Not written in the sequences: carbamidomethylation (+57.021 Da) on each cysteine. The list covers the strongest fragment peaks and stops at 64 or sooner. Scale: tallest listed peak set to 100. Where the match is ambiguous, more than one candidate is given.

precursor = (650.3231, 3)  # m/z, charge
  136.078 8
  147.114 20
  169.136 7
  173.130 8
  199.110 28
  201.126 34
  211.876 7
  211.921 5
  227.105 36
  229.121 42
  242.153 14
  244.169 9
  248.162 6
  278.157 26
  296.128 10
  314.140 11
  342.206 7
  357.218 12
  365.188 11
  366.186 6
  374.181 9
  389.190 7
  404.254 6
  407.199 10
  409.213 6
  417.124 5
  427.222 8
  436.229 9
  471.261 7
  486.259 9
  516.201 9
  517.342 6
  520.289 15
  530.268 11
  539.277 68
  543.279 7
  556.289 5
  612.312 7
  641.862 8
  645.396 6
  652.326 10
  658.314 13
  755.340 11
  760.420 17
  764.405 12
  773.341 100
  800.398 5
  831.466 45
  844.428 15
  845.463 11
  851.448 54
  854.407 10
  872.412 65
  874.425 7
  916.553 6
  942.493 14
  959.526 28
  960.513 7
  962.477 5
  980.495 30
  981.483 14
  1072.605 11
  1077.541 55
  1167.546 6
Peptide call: KEVEGDDVPESIMLEMK
Certainty: 99%
Calculated mass: 1947.9169 Da; Mass error: +15.7 ppm; Cleavages seen: 13 of 16; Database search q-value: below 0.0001; Protein match: Heterogeneous nuclear ribonucleoprotein U-like protein 2 (HNRNPUL2, Q1KMD3); Position in protein: 577-593; Precursor neutral mass: 1947.947 Da; Order not shown by the fragments: K1-V3, I12-M13
Peaks accounted for: 147.114 is y1 +K, 278.157 is y2 +M, 407.199 is y3 +E, 520.289 is y4 +L, 764.405 is y6 +IM, 851.448 is y7 +S, 980.495 is y8 +E, 1077.541 is y9 +P, 539.277 is y9(2+), 357.218 is b3 +KEV, 486.259 is b4 +E, 543.279 is b5 +G, 658.314 is b6 +D, 773.341 is b7 +D, 872.412 is b8 +V, 389.190 is y3-H2O, 962.477 is y8-H2O, 530.268 is y9-H2O(2+), 755.340 is b7-H2O, 854.407 is b8-H2O, 1167.546 is b11-H2O, 173.130 is SI-CO internal, 199.110 is PE-CO internal, 201.126 is SI internal, 227.105 is PE internal, 296.128 is PES-H2O internal, 314.140 is PES internal, 374.181 is MLE internal, 427.222 is PESI internal
Looks chimeric with: DLLQADQLGSLK (2+), giving 229.121 is b2, 342.206 is b3, 404.254 is y4, 517.342 is y5, 831.466 is y8, 959.526 is y9

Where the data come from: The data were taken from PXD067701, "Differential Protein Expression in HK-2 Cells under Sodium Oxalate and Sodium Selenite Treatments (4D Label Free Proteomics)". Source species: Homo sapiens. Sample details: strain: HK-2; material: cells. The proteins underwent trypsin digestion. How were the spectra acquired? On Q Exactive, using HCD.